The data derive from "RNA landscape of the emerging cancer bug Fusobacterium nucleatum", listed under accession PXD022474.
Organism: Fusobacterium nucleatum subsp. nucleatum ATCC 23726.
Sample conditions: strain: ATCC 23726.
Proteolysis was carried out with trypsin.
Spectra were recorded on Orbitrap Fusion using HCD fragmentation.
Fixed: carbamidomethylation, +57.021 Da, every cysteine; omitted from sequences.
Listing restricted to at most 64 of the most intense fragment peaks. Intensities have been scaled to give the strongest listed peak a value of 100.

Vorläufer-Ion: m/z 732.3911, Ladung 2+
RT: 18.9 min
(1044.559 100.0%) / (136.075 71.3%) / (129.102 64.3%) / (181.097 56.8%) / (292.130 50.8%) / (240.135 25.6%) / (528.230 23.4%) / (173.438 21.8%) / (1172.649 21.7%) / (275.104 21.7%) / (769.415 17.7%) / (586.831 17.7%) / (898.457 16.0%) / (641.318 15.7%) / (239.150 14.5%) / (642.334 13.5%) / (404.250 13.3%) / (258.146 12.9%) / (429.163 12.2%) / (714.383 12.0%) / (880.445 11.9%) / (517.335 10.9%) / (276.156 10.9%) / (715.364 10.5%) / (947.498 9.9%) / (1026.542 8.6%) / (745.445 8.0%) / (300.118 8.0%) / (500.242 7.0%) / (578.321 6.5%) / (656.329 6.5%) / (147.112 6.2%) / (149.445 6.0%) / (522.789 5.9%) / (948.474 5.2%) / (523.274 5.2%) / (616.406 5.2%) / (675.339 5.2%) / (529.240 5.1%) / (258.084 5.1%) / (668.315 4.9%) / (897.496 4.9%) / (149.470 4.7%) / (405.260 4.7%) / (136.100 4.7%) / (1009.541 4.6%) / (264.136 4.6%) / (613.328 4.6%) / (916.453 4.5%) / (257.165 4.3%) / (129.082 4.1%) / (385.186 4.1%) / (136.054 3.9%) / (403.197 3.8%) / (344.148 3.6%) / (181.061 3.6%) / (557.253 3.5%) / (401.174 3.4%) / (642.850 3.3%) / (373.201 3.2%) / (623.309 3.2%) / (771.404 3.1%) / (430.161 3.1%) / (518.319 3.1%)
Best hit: YQKPSDEVLKEK (confidence 0.99)
Mods: none
Theoretical neutral mass: 1462.7668 Da
Error: +0.6 ppm
Cleavages seen: 9 of 11
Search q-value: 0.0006
Observed mass: 1462.768 Da
Annotated peaks:
1044.559 → y9
136.075 → imm. Y
129.102 → y1-H2O
292.130 → b2
528.230 → internal PSDEV
1172.649 → y10
275.104 → b2-NH3
586.831 → y10^2
641.318 → internal PSDEVL
404.250 → y3
258.146 → y2-H2O
429.163 → internal PSDE
517.335 → y4
276.156 → y2
947.498 → y8
1026.542 → y9-H2O
745.445 → y6
300.118 → internal PSD
578.321 → y10-NH3^2
147.112 → y1
522.789 → y9^2
616.406 → y5
264.136 → a2
403.197 → b3-NH3
344.148 → internal DEV